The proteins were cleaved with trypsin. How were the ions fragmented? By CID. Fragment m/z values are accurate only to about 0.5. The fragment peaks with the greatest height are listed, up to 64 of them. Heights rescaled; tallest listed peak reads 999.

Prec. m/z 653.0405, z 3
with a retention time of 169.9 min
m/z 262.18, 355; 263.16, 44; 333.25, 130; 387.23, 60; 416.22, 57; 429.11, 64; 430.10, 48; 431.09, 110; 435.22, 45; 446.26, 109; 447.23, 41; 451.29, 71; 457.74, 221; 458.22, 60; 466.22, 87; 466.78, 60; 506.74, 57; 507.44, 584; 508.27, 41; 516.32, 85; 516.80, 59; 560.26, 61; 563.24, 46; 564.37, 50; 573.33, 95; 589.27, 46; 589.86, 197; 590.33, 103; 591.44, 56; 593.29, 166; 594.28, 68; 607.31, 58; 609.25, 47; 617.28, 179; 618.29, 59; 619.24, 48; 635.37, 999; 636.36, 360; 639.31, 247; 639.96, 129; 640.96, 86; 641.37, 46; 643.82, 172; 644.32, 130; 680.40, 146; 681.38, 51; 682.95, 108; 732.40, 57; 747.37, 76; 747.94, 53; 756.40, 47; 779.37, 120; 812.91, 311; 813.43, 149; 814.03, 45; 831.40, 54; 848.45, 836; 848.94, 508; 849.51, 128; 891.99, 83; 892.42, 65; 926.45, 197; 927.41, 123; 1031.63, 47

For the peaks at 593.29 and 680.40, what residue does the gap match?
The observed gap, 87.11, agrees with the residue mass of serine (S), 87.03.

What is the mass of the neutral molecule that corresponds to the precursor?
Mass (neutral) 1956.100 Da, computed as (m/z − 1.00728) × 3.

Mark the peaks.
848.45: b14 2+ | 507.44: b8-H2O 2+ | 262.18: y2 | 812.91: b13 2+ | 639.31: b10 2+ | 589.86: b9 2+ | 926.45: y8 | 593.29: y5 | 680.40: y6 | 333.25: y3 | 927.41: y8 M+1 | 779.37: y7 | 446.26: y4 | 682.95: b11 2+ | 590.33: b3 | 516.32: b8 2+ | 891.99: b15 2+ | 747.37: b12-H2O 2+ | 594.28: y5 M+1 | 732.40: b5 | 681.38: y6 M+1 | 756.40: b12 2+ | 1031.63: b8 | 447.23: y4 M+1

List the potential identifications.
[+304.2071]-ATLAAVTVFVSM[+15.9949]IASR
Assignment confidence: 0.99

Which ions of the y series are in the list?
y2, y3, y4, y5, y6, y7 and y8.